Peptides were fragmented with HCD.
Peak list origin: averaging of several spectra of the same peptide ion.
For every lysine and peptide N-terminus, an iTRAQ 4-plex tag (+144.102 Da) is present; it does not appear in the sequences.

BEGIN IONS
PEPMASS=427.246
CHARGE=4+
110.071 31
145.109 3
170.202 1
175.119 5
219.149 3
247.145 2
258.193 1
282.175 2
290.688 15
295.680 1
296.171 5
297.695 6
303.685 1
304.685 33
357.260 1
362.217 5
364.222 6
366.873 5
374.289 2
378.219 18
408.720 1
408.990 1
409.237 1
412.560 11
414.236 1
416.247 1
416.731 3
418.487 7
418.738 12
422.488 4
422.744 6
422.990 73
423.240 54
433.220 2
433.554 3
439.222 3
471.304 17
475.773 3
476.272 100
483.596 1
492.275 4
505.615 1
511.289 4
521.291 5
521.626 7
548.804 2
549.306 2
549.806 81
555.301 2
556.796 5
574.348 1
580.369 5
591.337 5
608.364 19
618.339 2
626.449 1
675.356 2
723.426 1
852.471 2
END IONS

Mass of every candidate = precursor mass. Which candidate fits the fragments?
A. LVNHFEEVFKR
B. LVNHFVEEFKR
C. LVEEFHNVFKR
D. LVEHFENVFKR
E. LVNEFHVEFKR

(B)
Matched fragment ions of the b and y series: 17 for A, 21 for B, 8 for C, 8 for D and 14 for E.

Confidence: almost certain
Annotated peaks: y6²⁺ = 476.272, y7²⁺ = 549.806, parent-NH3⁴⁺ = 422.990, parent-NH3⁴⁺ 13C = 423.240, b4²⁺ = 304.685, imm(H) = 110.071, b4 = 608.364, b5²⁺ = 378.219, b3 = 471.304, y8³⁺ = 412.560, parent-H2O⁴⁺ = 422.744, y3²⁺ = 297.695, b4-NH3 = 591.337, y4²⁺ = 362.217, y1 = 175.119, a4 = 580.369, y7³⁺ = 366.873, b4-NH3²⁺ = 296.171, b8²⁺ = 556.796, b7²⁺ = 492.275, b10³⁺ = 511.289, int. FV-CO = 219.149, whole tag = 145.109, y5 = 852.471, y8²⁺ = 618.339, y9²⁺ = 675.356, int. FV = 247.145, b4-H2O²⁺ = 295.680, b1 = 258.193, b2 = 357.260, y4 = 723.426, y10³⁺ = 483.596